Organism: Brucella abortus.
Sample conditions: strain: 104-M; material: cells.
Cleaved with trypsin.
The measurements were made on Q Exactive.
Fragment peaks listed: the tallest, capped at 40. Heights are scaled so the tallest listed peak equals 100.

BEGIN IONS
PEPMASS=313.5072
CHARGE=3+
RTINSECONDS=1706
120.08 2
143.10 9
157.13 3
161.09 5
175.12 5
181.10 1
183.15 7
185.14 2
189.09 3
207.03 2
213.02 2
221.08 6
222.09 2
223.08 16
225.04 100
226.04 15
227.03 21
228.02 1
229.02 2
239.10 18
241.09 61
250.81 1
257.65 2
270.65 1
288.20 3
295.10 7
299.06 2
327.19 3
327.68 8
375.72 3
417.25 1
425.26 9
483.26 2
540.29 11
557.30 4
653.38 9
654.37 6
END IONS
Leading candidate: STPLDHIR [probable]
Molecular formula: C40H67N13O13
Monoisotopic mass: 937.4981 Da
Explained intensity: 15%
Bond coverage: 6 of 7
Source protein: Elongation factor 4 (lepA, Q576S5)
Protein positions: 2-9
Taxon: Brucella abortus
Ion assignments:
m/z 540.29: y4
m/z 425.26: y3
m/z 653.38: y5
m/z 175.12: y1
m/z 161.09: a2
m/z 288.20: y2
m/z 375.72: y6++
m/z 327.19: y5++
m/z 189.09: b2
m/z 270.65: y4++
m/z 250.81: y6+++